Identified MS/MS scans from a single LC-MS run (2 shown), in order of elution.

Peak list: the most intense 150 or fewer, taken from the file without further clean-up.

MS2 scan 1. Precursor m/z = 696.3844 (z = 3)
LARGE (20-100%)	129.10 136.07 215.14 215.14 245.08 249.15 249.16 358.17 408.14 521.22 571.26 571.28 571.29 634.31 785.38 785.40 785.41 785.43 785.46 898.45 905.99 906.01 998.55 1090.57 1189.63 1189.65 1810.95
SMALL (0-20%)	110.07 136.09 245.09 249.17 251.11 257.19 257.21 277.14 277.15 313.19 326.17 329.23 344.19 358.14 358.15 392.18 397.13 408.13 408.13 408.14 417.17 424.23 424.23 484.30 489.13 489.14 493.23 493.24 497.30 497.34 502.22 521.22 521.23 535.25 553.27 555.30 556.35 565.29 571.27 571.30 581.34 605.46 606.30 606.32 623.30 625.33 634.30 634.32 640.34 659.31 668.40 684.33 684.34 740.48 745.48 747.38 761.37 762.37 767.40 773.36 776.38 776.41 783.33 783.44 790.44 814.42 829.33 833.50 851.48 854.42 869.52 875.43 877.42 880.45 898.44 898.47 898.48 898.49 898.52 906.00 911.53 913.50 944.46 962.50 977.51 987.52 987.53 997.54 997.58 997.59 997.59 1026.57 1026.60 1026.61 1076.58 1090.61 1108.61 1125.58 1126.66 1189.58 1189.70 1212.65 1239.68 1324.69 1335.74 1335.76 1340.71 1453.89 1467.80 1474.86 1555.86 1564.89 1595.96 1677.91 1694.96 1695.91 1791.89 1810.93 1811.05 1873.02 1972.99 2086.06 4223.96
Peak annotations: 215.14 y2 +PV, 785.40 y7, 898.49 y8 +L, 997.54 y9 +V, 1810.95 y16, 905.99 y16(2+), 987.53 y17(2+) +Y, 277.15 b2 +IY, 392.18 b3 +D, 521.22 b4 +E, 634.31 b5 +I, 747.38 b6 +L, 875.43 b7 +Q, 962.50 b8 +S, 1090.57 b9 +K, 1189.65 b10 +V, 1873.02 b16, 326.17 y3-H2O, 767.40 y7-H2O, 1108.61 y10-NH3, 1677.91 y15-H2O, 944.46 b8-H2O, 249.16 a2, 493.23 a4, 313.19 internal PSK, 344.19 internal QSK, 408.14 internal YDE, 136.07 imm Y
Ranked matches:
* IYDEILQSKVLPSKEEPV (99%)
Modifications: none
Molecular formula: C95H155N21O31
Bonds covered: 12 of 17
Neutral mass: 2086.131 Da
Order taken from the database: P12-E16, P17-V18

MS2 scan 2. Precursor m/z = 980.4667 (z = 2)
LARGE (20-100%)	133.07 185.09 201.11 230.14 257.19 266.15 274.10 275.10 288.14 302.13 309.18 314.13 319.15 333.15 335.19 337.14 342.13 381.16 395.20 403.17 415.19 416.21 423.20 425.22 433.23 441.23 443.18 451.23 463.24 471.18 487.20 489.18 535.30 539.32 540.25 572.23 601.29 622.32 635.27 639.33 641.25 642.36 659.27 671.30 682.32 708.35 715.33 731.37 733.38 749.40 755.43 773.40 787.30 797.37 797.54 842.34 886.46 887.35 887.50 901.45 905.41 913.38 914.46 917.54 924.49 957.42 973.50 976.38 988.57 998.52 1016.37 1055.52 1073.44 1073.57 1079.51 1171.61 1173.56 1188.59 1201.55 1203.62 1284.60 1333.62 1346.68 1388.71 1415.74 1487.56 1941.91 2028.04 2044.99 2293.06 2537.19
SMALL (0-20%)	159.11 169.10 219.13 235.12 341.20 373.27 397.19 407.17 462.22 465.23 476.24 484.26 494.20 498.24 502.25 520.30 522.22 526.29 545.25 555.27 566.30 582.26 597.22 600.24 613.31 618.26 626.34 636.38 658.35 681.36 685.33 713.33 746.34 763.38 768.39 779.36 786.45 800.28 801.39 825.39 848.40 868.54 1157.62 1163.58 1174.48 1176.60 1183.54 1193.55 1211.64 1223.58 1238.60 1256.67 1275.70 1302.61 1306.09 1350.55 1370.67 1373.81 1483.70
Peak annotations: 319.15 y3 +SVN, 416.21 y4 +P, 545.25 y5 +E, 658.35 y6 +I, 786.45 y7 +K, 887.50 y8 +T, 1073.57 y9 +W, 1188.59 y10 +D, 1388.71 y12 +SI, 314.13 b3 +TPD, 443.18 b4 +E, 572.23 b5 +E, 887.35 b8 +SID, 1073.44 b9 +W, 1174.48 b10 +T, 1302.61 b11 +K, 708.35 b12(2+) +I, 641.25 b6-H2O, 1284.60 b11-H2O, 905.41 b16-H2O(2+), 342.13 internal PDE, 403.17 internal DWT, 471.18 internal PDEE
Ranked matches:
* TPDEESIDWTKIEPSVN (99%)
Modifications: none
Molecular formula: C85H130N20O33
Bonds covered: 11 of 16
Neutral mass: 1958.919 Da
Order taken from the database: T1-D3, S6-I7, S15-N17

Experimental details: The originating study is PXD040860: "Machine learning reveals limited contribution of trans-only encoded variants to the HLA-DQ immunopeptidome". This sample is of Homo sapiens origin. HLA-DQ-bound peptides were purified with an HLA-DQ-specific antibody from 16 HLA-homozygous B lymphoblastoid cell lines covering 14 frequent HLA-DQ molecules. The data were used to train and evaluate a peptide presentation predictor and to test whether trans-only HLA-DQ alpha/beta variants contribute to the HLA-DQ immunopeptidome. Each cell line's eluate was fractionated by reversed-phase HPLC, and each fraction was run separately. Sample details: run type: fraction series; strain: IHW09043; material: HLA-homozygous B lymphoblastoid cells; medium: RPMI with 15% fetal bovine serum and sodium pyruvate; extract: HLA-DQ-bound peptides (SPVL3 antibody affinity eluate); fraction: RP-HPLC fraction 22. Take into account that no protease digestion was applied to these peptides. For these measurements the instrument was TripleTOF 5600.